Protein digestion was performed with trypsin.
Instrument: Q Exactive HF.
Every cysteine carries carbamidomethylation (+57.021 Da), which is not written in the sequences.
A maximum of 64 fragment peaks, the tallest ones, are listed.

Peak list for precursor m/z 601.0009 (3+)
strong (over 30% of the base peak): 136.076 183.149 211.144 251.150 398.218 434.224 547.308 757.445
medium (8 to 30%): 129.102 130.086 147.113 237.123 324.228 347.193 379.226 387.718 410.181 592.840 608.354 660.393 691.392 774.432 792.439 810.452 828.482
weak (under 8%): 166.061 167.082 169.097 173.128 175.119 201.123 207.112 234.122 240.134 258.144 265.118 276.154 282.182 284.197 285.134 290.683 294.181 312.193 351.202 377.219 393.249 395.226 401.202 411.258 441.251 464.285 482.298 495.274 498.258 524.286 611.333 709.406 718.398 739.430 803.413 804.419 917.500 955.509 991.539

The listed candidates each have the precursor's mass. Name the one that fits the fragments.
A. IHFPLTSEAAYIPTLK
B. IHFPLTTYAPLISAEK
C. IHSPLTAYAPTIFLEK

Choice B (IHFPLTTYAPLISAEK).

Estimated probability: 99%
Explained peaks: y1-18 at 129.102, y1-17 at 130.086, immonium Y at 136.076, y1 at 147.113, internal AP at 169.097, internal IS-28 at 173.128, internal PL-28 at 183.149, internal IS at 201.123, internal PL at 211.144, internal TY-28 at 237.123, b2 at 251.150, y2-18 at 258.144, internal TY at 265.118, y2 at 276.154, internal APL at 282.182, internal HF at 285.134, internal PLT-18 at 294.181, internal PLT at 312.193, internal PLI at 324.228, y3 at 347.193, y7^2 at 379.226, b3 at 398.218, internal ISAE at 401.202, internal PLIS at 411.258, y4 at 434.224, internal PLISA at 482.298, b4 at 495.274, y5 at 547.308, b5 at 608.354, y6 at 660.393, b6-18 at 691.392, b6 at 709.406, y7-18 at 739.430, y7 at 757.445, b7-18 at 792.439, b7 at 810.452, y8 at 828.482, b8-18 at 955.509, y9 at 991.539